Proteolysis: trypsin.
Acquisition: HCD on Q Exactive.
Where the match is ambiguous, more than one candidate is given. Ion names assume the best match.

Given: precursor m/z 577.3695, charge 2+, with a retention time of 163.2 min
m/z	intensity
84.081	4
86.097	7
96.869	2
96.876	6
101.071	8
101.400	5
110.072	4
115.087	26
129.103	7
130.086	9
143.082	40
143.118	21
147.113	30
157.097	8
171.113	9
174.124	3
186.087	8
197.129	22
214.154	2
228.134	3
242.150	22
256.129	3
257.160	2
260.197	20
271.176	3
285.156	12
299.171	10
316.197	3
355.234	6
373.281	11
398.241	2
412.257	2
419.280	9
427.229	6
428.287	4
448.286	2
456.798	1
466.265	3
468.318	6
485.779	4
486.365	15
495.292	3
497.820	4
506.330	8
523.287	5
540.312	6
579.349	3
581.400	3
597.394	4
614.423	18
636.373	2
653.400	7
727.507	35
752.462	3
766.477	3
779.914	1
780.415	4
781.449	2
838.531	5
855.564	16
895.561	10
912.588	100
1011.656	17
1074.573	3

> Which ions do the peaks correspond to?
147.11 y1 +K; 260.20 y2 +I; 373.28 y3 +L; 486.37 y4 +L; 614.42 y5 +Q; 727.51 y6 +L; 855.56 y7 +Q; 428.29 y7²⁺; 912.59 y8 +G; 456.80 y8²⁺; 1011.66 y9 +V; 506.33 y9²⁺; 143.08 b2 +AA; 242.15 b3 +V; 299.17 b4 +G; 427.23 b5 +Q; 540.31 b6 +L; 781.45 b8 +QL; 129.10 y1-H2O; 130.09 y1-NH3; 597.39 y5-NH3; 895.56 y8-NH3; 448.29 y8-NH3²⁺; 497.82 y9-NH3²⁺; 523.29 b6-NH3; 115.09 a2; 214.15 a3; 271.18 a4; 143.12 int AV-CO; 157.10 int VG; 171.11 int AV; 186.09 int GQ; 228.13 int AVG; 285.16 int VGQ; 355.23 int LQL; 398.24 int VGQL; 468.32 int LQLL; 84.08 imm K-NH3; 86.10 imm L/I; 101.07 imm Q

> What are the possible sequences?
AAVGQLQLLIK [99%]

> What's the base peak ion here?
The peak at m/z 912.588 is assigned to y8, which represents the last 8 residues (GQLQLLIK), charge 1+.

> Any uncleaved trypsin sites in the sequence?
Missed cleavages: none.

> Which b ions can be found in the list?
b2, b3, b4, b5, b6 and b8.